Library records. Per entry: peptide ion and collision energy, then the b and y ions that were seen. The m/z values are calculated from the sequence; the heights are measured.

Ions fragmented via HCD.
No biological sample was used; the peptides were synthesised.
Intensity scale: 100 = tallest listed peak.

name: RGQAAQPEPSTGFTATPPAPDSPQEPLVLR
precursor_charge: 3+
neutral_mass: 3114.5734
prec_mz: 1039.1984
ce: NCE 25
peaks:
  1865.9141: 1  # b19+
  1616.8643: 2  # y15+
  1600.7714: 19  # b16+
  1515.8165: 21  # y14+
  1499.7238: 2  # b15+
  1428.6866: 1  # b14+
  1418.7638: 6  # y13+
  1327.6389: 2  # b13+
  1321.7111: 1  # y12+
  1250.6740: 7  # y11+
  1180.5706: 2  # b12+
  1153.6212: 1  # y10+
  1139.5894: 1  # y22++
  1123.5491: 1  # b11+
  1038.5942: 3  # y9+
  1022.5014: 1  # b10+
  951.5622: 2  # y8+
  935.4694: 1  # b9+
  933.4607: 1  # b19++
  897.9421: 1  # b18++
  894.9781: 1  # y17++
  849.4157: 1  # b17++
  838.4166: 9  # b8+
  808.9358: 4  # y15++
  800.8893: 10  # b16++
  758.4119: 100  # y14++
  750.3655: 4  # b15++
  726.4509: 1  # y6+
  714.8469: 4  # b14++
  709.8856: 2  # y13++
  709.3740: 1  # b7+
  664.3231: 2  # b13++
  661.3591: 1  # y12++
  625.8406: 4  # y11++
  612.3212: 10  # b6+
  597.4083: 4  # y5+
  590.7889: 1  # b12++
  484.2627: 2  # b5+
  476.2847: 1  # y8++
  413.2256: 1  # b4+
  387.2714: 1  # y3+
  342.1884: 1  # b3+
  288.2030: 1  # y2+
  175.1190: 1  # y1+

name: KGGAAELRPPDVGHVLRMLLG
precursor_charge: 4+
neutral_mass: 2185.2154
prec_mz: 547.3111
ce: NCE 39
peaks:
  1248.6696: 2  # b13+
  1094.6503: 5  # y10+
  1092.5796: 4  # b11+
  995.5819: 13  # y9+
  972.5460: 3  # y18++
  938.5604: 11  # y8+
  937.0275: 24  # y17++
  901.5089: 21  # y16++
  836.9876: 18  # y15++
  801.5015: 84  # y7+
  799.4441: 5  # b16++
  783.4471: 4  # b8+
  780.4456: 10  # y14++
  702.4331: 100  # y6+
  693.3679: 15  # b14++
  686.7141: 14  # y20+++
  667.7069: 6  # y19+++
  666.7070: 12  # b19+++
  653.8687: 4  # y12++
  648.6998: 4  # y18+++
  629.0123: 10  # b18+++
  625.0208: 4  # y17+++
  624.8384: 56  # b13++
  605.3423: 5  # y11++
  596.3276: 9  # b12++
  589.3490: 15  # y5+
  585.3322: 14  # b17+++
  558.3275: 8  # y15+++
  547.8288: 16  # y10++
  546.7935: 58  # b11++
  498.2946: 7  # y9++
  489.2800: 3  # b10++
  469.7838: 33  # y8++
  468.5991: 2  # y13+++
  462.5810: 5  # b14+++
  440.7536: 3  # b9++
  392.2272: 5  # b8++
  385.2194: 5  # b5+
  314.1823: 5  # b4+
  314.1767: 5  # b7++
  189.1234: 22  # y2+
  186.1237: 6  # b2+

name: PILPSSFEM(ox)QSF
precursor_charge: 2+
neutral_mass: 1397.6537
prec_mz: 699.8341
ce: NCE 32
peaks:
  1146.5499: 3  # b10+
  1075.4401: 8  # y9+
  1018.4914: 9  # b9+
  871.4560: 22  # b8+
  742.4134: 10  # b7+
  595.3450: 8  # b6+
  528.2123: 5  # y4+
  508.3130: 6  # b5+
  421.2809: 3  # b4+
  381.1768: 4  # y3+
  324.2282: 47  # b3+
  253.1183: 31  # y2+
  211.1441: 100  # b2+
  166.0863: 35  # y1+

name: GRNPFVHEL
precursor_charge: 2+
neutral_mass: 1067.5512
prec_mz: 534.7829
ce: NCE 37
peaks:
  808.4213: 8  # b7+
  741.3930: 1  # y6+
  671.3624: 100  # b6+
  572.2939: 32  # b5+
  497.2718: 1  # y4+
  469.2356: 7  # b8++
  425.2256: 2  # b4+
  404.7143: 20  # b7++
  398.2034: 13  # y3+
  371.2001: 1  # y6++
  336.1848: 1  # b6++
  328.1728: 16  # b3+
  286.6506: 2  # b5++
  261.1445: 1  # y2+
  214.1299: 5  # b2+
  132.1019: 5  # y1+

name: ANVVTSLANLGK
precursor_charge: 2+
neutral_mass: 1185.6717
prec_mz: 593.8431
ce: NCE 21
peaks:
  1001.5990: 19  # y10+
  983.5520: 4  # b10+
  902.5306: 69  # y9+
  870.4680: 2  # b9+
  803.4622: 100  # y8+
  756.4250: 3  # b8+
  702.4145: 30  # y7+
  685.3879: 3  # b7+
  615.3824: 11  # y6+
  572.3038: 4  # b6+
  558.3246: 3  # y11++
  502.2984: 16  # y5+
  501.3031: 8  # y10++
  485.2718: 14  # b5+
  431.2613: 9  # y4+
  384.2242: 39  # b4+
  317.2183: 4  # y3+
  285.1557: 79  # b3+
  204.1343: 11  # y2+
  186.0873: 56  # b2+
  147.1128: 4  # y1+

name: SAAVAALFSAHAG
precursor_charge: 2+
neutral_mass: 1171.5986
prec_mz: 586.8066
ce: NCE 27
peaks:
  844.4312: 100  # y9+
  773.3940: 63  # y8+
  702.3569: 39  # y7+
  589.2729: 43  # y6+
  471.2562: 26  # b6+
  442.2045: 36  # y5+
  400.2191: 37  # b5+
  329.1819: 32  # b4+
  284.1353: 23  # y3+
  230.1135: 100  # b3+
  159.0764: 36  # b2+

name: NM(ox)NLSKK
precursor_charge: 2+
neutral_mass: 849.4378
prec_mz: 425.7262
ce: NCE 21
peaks:
  736.4022: 13  # y6+
  704.3396: 12  # b6+
  589.3668: 100  # y5+
  576.2446: 15  # b5+
  489.2126: 26  # b4+
  475.3239: 16  # y4+
  376.1285: 14  # b3+
  368.7047: 52  # y6++
  362.2398: 31  # y3+
  275.2078: 12  # y2+
  262.0856: 63  # b2+
  147.1128: 43  # y1+

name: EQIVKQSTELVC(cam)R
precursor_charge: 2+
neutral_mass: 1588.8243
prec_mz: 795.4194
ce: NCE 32
peaks:
  1332.7303: 15  # y11+
  1219.6464: 50  # y10+
  1156.6208: 1  # b10+
  1120.5779: 96  # y9+
  1043.5367: 1  # b9+
  992.4830: 100  # y8+
  864.4244: 72  # y7+
  813.4465: 1  # b7+
  777.3923: 20  # y6+
  730.8981: 6  # y12++
  726.4145: 9  # b6+
  676.3447: 8  # y5+
  666.8688: 16  # y11++
  610.3268: 16  # y10++
  560.7926: 28  # y9++
  547.3021: 15  # y4+
  470.2609: 11  # b4+
  434.2180: 10  # y3+
  371.1925: 56  # b3+
  335.1496: 11  # y2+
  258.1085: 80  # b2+
  175.1190: 8  # y1+

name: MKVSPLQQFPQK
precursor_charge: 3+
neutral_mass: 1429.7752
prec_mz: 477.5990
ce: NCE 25
peaks:
  1072.5786: 1  # y9+
  1059.5656: 3  # b9+
  985.5466: 3  # y8+
  912.4971: 12  # b8+
  888.4938: 5  # y7+
  784.4386: 14  # b7+
  775.4097: 77  # y6+
  656.3800: 54  # b6+
  650.3746: 25  # y11++
  647.3511: 93  # y5+
  586.3271: 3  # y10++
  543.2960: 34  # b5+
  536.7929: 8  # y9++
  530.2864: 5  # b9++
  519.2925: 63  # y4+
  493.2769: 29  # y8++
  456.7522: 14  # b8++
  446.2432: 24  # b4+
  444.7505: 1  # y7++
  392.7229: 33  # b7++
  388.2085: 10  # y6++
  372.2242: 100  # y3+
  359.2112: 6  # b3+
  328.6936: 25  # b6++
  324.1792: 5  # y5++
  275.1714: 6  # y2+
  272.1516: 39  # b5++
  260.1427: 12  # b2+
  186.6157: 4  # y3++
  147.1128: 15  # y1+